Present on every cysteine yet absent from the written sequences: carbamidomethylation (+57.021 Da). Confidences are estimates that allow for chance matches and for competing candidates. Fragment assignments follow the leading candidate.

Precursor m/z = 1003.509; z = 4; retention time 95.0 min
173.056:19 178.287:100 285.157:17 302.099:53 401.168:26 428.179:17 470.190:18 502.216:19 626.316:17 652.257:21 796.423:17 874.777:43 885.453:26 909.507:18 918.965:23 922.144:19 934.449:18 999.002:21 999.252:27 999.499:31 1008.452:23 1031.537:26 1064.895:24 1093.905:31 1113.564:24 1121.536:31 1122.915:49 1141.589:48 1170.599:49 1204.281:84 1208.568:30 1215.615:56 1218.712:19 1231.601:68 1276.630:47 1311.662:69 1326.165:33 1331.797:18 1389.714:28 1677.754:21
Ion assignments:
b2 173.056
b3 302.099
b4 401.168
b5 502.216
precursor-H2O++++ 999.002
precursor-NH3++++ 999.252
precursor-NH3++++ 13C 999.499
y27+++ 1031.537
y31+++ 1141.589
y32+++ 1170.599
y33+++ 1204.281
Call: GDEVTSGSSVMVVWEGTRPLLVEIQALVDHSMMANPR, 60%

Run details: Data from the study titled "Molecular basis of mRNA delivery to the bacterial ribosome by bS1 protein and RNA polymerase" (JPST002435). The analysed material came from Escherichia coli. Recorded for this sample: fraction: peptide SEC fraction 5. Peptides were generated by digestion with trypsin. These are HCD spectra acquired on Orbitrap Fusion Lumos.